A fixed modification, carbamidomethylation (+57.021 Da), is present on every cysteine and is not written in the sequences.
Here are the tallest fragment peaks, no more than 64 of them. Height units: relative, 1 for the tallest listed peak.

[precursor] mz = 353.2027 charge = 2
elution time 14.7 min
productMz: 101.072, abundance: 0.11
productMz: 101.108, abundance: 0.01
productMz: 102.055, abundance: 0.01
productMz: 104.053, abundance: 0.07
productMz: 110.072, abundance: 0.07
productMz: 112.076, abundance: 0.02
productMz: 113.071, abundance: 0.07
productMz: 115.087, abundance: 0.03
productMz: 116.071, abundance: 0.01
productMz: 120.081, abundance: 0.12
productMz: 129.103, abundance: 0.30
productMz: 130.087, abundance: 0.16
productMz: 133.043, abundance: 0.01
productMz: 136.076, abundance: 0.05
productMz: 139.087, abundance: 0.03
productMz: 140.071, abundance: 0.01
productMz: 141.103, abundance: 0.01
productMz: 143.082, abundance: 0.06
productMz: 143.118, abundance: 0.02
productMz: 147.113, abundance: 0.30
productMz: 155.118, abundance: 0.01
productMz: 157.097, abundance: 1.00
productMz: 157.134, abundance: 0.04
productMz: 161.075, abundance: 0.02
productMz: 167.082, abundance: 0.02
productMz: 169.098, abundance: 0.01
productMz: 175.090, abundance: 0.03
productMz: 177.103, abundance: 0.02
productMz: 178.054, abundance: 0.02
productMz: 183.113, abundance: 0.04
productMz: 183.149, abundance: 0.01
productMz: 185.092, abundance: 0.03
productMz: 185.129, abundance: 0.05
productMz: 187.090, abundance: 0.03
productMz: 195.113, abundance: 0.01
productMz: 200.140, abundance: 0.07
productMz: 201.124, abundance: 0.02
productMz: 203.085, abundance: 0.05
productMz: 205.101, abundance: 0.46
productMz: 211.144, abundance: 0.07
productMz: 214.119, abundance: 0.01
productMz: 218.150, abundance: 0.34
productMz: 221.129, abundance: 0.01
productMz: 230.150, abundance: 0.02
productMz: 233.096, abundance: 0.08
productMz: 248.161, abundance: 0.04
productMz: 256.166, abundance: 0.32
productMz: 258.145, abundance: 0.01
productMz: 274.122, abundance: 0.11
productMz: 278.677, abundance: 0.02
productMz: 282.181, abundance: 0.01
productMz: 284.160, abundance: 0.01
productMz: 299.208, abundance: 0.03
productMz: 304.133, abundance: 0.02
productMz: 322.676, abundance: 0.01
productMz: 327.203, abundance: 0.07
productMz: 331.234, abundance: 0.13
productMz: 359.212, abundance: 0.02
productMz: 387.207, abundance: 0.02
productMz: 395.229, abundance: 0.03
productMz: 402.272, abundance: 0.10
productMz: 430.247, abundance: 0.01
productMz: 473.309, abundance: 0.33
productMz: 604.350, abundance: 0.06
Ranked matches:
#1 TMAALAK | almost certain
Modified residues: none | Monoisotopic mass: 704.3891 Da | Error: +2.5 ppm | Precursor neutral mass: 704.391 Da | Residues whose order the peaks leave open: none
Marked peaks: 147.113 y1 | 218.150 y2 | 331.234 y3 | 402.272 y4 | 473.309 y5 | 604.350 y6 | 233.096 b2 | 304.133 b3 | 129.103 y1-H2O | 130.087 y1-NH3 | 200.140 y2-H2O | 201.124 y2-NH3 | 205.101 a2 | 256.166 AAL internal | 274.122 MAA internal | 327.203 AALA internal | 387.207 MAAL internal | 101.108 Imm-K | 104.053 Imm-M

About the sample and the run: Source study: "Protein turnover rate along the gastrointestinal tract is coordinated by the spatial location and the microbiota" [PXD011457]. Organism of origin: Mus musculus. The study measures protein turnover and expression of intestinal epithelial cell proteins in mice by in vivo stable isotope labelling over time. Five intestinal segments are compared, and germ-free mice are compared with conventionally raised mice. Recorded for this sample: fraction: SAX fraction pH 11. The proteins had been digested by trypsin. Frag. method: HCD.